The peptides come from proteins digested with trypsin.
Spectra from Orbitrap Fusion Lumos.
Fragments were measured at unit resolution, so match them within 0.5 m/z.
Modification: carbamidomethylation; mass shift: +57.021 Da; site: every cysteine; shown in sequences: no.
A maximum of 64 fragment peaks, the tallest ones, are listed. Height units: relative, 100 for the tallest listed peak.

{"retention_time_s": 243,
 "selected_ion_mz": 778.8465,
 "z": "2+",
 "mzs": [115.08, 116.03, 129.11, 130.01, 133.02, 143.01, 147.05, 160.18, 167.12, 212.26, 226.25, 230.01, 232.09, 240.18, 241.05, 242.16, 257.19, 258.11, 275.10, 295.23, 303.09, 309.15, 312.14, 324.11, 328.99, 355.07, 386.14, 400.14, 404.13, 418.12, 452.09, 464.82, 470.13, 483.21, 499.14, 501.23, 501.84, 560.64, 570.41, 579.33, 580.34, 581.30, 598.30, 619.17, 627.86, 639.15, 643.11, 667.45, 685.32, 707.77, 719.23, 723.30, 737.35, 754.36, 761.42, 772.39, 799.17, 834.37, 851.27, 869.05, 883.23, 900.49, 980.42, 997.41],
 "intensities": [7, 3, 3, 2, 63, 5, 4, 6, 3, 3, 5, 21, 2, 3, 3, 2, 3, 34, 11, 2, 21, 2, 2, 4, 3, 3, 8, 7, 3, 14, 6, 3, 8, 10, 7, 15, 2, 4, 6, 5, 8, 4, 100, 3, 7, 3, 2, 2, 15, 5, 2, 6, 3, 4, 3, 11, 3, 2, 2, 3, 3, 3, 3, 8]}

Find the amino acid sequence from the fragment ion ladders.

Since the precursor at m/z 778.8465 has charge 2+, its neutral mass is 1555.678 Da.

We read the y series from the C-terminus, starting from water plus a proton (19.018):
y1 147.05: +128.03 = K/Q
y3 404.13: +257.08 = a gap (could be A + W, or C(+57.02) + P, or E + K/Q, or R + T, in either order)
y4 501.23: +97.10 = P
y5 598.30: +97.07 = P
y6 685.32: +87.02 = S
y7 772.39: +87.07 = S
y8 900.49: +128.10 = K/Q
y9 997.41: +96.92 = P
How far from the last y ion to MH+? 559.28 = a stretch that the mass alone does not identify

We read the b series from the N-terminus, starting from a proton (1.007):
b2 143.01: +142.00 = a mass that would fit A + A
b3 303.09: +160.08 = C(+57.02)
b4 400.14: +97.05 = P

From b 400.14, y 997.41 and the neutral mass: 160.14 = C(+57.02)

What the steps support is [142.00 Da]CPCP(K/Q)SSPP[257.08 Da](K/Q); they leave the rest open.

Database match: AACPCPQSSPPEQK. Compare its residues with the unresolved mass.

AA accounts for the 142.00 gap (calc. 142.074).
EQ accounts for the 257.08 gap (calc. 257.101).
Its calculated mass is 1555.676 Da, and the precursor gives 1555.678.

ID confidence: confident, 99%
Fragment assignments: 598.30 (y5+), 258.11 (y2-NH3+), 303.09 (b3+), 685.32 (y6+), 501.23 (y4+), 275.10 (y2+ or a3+), 772.39 (y7+), 483.21 (y4-H2O+), 386.14 (y3-H2O+), 997.41 (y9+), 580.34 (y5-H2O+), 627.86 (y11++), 115.08 (a2+), 400.14 (b4+), 707.77 (y12++), 143.01 (b2+), 579.33 (y10++), 147.05 (y1+), 754.36 (y7-H2O+), 129.11 (y1-H2O+), 257.19 (y2-H2O+), 900.49 (y8+), 980.42 (y9-NH3+), 404.13 (y3+), 639.15 (b6-H2O+)